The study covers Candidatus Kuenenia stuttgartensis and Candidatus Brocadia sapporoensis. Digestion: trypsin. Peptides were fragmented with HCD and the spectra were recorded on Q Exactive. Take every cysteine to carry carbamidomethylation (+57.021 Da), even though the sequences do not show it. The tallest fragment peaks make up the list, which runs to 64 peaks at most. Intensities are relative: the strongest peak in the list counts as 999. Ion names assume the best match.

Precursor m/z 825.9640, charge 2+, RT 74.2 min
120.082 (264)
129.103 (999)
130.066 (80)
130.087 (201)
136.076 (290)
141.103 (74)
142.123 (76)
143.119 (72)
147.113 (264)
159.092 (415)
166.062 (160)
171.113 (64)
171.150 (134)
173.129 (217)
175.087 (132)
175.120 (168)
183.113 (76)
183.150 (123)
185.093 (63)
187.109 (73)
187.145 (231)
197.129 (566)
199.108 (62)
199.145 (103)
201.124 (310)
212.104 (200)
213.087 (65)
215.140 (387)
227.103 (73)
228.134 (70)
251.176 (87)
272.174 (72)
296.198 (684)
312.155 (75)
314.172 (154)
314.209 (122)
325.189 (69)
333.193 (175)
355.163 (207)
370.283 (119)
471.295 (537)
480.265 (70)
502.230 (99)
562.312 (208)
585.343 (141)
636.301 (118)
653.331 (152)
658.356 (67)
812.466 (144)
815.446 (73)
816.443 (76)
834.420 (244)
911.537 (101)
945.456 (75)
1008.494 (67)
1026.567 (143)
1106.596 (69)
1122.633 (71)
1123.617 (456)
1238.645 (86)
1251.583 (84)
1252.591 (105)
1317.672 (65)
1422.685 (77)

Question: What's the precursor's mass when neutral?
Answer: With 1.00728 as the proton mass, (m/z − 1.00728) × 2 = 1649.913 Da.

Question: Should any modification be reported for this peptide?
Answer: Yes. Mods: deamidation on N7.

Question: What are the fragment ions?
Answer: 129.103: y1-H2O+, 130.087: y1-NH3+, 147.113: y1+, 187.145: a2+, 197.129: b2-H2O+, 215.140: b2+, 296.198: b3-H2O+, 312.155: int VDP, 314.172: int VVD, 314.209: b3+, 325.189: int LNP, 471.295: y4+, 562.312: y10++, 585.343: y5+, 653.331: int PN[+0.9840]VNLN, 812.466: y7+, 911.537: y8+, 1026.567: y9+, 1106.596: y10-NH3+, 1123.617: y10+, 1238.645: y11+

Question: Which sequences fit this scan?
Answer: ITVVDPN[+0.9840]VNLNPNLK
Estimated confidence: secure, 98%

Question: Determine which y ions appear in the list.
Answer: y1, y4, y5, y7, y8, y9, y10 and y11.

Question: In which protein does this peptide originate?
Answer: S-layer protein (KsCSTR_09970, A0A6G7GLF5, Kuenenia stuttgartiensis), residues 219 to 233.